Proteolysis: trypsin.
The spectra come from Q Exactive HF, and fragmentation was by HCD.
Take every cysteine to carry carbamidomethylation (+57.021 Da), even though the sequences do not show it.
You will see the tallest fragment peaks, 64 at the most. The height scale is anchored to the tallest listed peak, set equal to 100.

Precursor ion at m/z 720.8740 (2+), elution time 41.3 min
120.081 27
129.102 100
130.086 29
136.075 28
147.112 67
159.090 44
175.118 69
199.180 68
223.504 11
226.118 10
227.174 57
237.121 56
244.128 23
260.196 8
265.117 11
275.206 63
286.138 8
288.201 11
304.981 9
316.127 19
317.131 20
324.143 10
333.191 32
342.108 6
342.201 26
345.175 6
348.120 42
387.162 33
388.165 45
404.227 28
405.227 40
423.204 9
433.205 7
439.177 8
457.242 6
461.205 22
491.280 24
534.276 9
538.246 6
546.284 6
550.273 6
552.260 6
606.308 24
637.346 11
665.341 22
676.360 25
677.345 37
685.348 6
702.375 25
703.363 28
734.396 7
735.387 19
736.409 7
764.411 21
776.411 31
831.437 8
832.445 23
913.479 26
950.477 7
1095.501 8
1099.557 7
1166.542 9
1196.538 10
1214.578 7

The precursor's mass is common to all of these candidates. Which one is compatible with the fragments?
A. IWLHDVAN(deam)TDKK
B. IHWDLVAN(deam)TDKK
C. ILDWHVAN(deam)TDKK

C (ILDWHVAN(deam)TDKK). Matched b and y ions: 10 for A, 11 for B and 17 for C.

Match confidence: 99%
Fragment matches: 147.112 = y1 +K, 275.206 = y2 +K, 491.280 = y4 +TD, 606.308 = y5 +N(deam), 677.345 = y6 +A, 776.411 = y7 +V, 913.479 = y8 +H, 457.242 = y8(2+), 1099.557 = y9 +W, 550.273 = y9(2+), 1214.578 = y10 +D, 227.174 = b2 +IL, 342.201 = b3 +D, 665.341 = b5 +WH, 764.411 = b6 +V, 950.477 = b8 +AN(deam), 1166.542 = b10 +TD, 129.102 = y1-18, 130.086 = y1-17, 199.180 = a2, 637.346 = a5, 736.409 = a6, 286.138 = internal VAN(deam), 345.175 = internal TDK, 159.090 = immonium W